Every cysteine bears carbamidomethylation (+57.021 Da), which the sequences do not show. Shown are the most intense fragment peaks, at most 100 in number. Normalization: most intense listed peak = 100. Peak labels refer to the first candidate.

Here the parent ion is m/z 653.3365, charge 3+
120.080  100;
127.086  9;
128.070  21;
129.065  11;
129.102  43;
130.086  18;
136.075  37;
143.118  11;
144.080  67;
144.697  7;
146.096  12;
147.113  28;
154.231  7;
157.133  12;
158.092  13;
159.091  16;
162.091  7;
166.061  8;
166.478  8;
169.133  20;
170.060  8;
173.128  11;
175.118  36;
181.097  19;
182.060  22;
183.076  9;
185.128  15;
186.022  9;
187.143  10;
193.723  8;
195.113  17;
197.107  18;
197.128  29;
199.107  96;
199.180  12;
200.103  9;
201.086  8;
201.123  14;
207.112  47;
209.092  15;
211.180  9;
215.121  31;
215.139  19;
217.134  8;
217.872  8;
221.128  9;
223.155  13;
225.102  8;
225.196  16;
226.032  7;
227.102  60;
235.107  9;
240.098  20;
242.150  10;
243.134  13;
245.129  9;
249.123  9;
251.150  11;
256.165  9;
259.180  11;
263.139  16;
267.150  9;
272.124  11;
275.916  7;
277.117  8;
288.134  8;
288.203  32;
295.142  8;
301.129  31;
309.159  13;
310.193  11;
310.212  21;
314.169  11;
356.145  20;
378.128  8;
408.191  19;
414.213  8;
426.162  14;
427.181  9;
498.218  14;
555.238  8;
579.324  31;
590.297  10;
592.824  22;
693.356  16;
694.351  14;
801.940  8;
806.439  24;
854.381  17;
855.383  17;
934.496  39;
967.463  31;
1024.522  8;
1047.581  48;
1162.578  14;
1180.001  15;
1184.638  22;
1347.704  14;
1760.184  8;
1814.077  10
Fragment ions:
m/z 120.080: Imm-F
m/z 128.070: a1
m/z 136.075: Imm-Y
m/z 158.092: y1-NH3
m/z 175.118: y1
m/z 199.107: a2
m/z 209.092: b2-H2O
m/z 227.102: b2
m/z 256.165: internal AAI
m/z 272.124: internal AEA
m/z 288.203: y2
m/z 356.145: b3
m/z 414.213: internal IYH
m/z 427.181: b4
m/z 498.218: b5
m/z 592.824: y9++
m/z 693.356: y5
m/z 801.940: y13++
m/z 806.439: y6
m/z 934.496: y7
m/z 1047.581: y8
m/z 1184.638: y9
m/z 1347.704: y10
Candidates:
1. [Delta:H(2)C(2)]-EAEAAIYHLQLFEELR (confidence 90%)
Modifications: an acetaldehyde adduct on the N-terminus; Theoretical neutral mass: 1956.9945 Da; Intensity explained: 37%; Bond coverage: 12 of 15; From protein: Pyruvate kinase PKM (PKM, P14618); Protein positions: 384-399; Taxon: Homo sapiens; Observed mass: 1956.988 Da; Order taken from the database: E1-A2, F12-E14

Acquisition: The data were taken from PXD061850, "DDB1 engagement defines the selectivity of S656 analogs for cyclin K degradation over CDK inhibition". Sample from Homo sapiens. Experimental condition: strain: OCI-AML5; material: cells. Protease used: trypsin. Instrument: Q Exactive HF (fragmentation by HCD).